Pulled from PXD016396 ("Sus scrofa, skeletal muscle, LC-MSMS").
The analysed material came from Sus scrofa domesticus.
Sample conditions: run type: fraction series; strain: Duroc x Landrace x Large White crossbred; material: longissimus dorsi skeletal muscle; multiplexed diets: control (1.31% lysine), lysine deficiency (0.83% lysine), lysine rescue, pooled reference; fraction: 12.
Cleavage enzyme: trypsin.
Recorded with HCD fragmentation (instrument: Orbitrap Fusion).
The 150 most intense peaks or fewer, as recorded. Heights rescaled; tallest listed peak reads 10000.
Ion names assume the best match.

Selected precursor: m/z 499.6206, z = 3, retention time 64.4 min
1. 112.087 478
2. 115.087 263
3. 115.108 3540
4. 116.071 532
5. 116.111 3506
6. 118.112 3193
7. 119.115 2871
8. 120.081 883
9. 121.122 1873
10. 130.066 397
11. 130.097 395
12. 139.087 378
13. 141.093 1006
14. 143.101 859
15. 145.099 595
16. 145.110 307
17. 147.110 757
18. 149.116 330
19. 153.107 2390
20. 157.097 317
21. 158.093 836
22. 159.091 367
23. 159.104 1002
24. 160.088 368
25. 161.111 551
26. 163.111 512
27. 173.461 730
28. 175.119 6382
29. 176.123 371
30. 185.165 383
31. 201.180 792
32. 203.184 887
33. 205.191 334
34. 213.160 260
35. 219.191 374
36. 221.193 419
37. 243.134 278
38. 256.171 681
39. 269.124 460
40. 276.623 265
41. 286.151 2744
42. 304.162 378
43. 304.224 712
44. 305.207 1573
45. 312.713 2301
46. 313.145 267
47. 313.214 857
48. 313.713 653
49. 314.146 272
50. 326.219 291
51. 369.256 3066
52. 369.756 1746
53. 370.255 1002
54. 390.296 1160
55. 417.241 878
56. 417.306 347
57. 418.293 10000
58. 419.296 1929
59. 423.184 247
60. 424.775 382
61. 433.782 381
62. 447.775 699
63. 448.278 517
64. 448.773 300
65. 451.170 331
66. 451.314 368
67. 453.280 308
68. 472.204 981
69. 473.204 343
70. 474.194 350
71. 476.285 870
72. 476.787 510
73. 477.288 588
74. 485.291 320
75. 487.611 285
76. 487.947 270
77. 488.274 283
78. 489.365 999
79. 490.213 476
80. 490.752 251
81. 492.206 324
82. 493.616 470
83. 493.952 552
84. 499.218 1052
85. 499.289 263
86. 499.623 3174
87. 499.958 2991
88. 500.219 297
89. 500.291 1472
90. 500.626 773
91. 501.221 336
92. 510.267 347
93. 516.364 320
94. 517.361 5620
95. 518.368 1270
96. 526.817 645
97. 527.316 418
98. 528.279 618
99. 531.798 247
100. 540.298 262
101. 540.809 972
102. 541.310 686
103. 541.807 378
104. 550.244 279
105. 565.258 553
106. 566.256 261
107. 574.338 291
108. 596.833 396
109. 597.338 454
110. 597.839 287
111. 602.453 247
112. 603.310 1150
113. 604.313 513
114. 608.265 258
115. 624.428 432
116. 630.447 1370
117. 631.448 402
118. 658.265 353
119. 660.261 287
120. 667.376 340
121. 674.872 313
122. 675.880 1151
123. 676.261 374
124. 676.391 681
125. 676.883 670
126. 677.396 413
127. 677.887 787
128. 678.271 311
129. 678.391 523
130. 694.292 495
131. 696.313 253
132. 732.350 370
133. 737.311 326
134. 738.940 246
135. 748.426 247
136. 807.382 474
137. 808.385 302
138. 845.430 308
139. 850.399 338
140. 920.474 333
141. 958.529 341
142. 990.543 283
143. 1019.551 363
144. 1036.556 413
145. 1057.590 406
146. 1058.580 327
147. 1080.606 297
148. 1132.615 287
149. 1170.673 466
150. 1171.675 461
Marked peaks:
y1	175.119
y2	304.162
y3	417.241
y5	603.310
y8 2+	490.752
b1	418.293
b2	517.361
b3	630.447
b7	1080.606
y1-NH3	158.093
y2-H2O	286.151
y4-H2O	528.279
y6-NH3	737.311
y7-NH3	850.399
a1	390.296
a2	489.365
a3	602.453
parent-H2O 3+	493.616
parent-NH3 3+	493.952
parent 3+	499.623
int(VI-CO)	185.165
int(VI)	213.160
int(EL)	243.134
imm R-NH3	112.087
reporter ion	115.108
reporter ion	116.111
reporter ion	118.112
reporter ion	119.115
reporter ion	121.122
y1 13C	176.123
b1 13C	419.296
parent 3+ 13C	499.958
parent 3+ 13C2	500.291
parent 3+ 13C3	500.626
b2 13C	518.368
y5 13C	604.313
b3 13C	631.448
Ranking:
  [iTRAQ8plex]-LVILEGELER with a sodium ion in place of a proton (+21.982 Da); the site is not settled: fairly high